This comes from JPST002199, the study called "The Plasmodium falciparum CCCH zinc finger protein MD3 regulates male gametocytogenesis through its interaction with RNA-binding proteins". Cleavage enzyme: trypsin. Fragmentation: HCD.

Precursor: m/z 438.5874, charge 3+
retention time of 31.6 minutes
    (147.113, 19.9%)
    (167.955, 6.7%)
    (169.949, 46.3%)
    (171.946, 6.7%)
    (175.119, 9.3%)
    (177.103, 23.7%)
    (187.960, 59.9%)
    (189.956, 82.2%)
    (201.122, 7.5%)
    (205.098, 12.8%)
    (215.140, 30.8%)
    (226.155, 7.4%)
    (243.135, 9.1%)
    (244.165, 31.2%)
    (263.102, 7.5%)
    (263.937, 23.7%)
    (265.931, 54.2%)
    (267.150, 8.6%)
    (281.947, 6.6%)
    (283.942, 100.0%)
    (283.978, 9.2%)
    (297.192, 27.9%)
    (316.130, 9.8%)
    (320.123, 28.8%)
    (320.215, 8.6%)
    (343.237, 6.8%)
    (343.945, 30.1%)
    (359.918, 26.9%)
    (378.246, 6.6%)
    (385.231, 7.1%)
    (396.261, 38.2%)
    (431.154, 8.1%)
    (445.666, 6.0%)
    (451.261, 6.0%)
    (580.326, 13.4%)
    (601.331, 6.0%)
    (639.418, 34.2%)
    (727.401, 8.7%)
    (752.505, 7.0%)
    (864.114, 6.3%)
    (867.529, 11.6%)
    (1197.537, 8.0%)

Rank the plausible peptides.
IEGFDLPAKVPK (99%)

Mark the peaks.
y1 (147.113) | a2 (215.140) | y2-18 (226.155) | b2 (243.135) | y2 (244.165) | y6(2+) (320.215) | y3 (343.237) | y6 (639.418) | y7 (752.505) | y8 (867.529)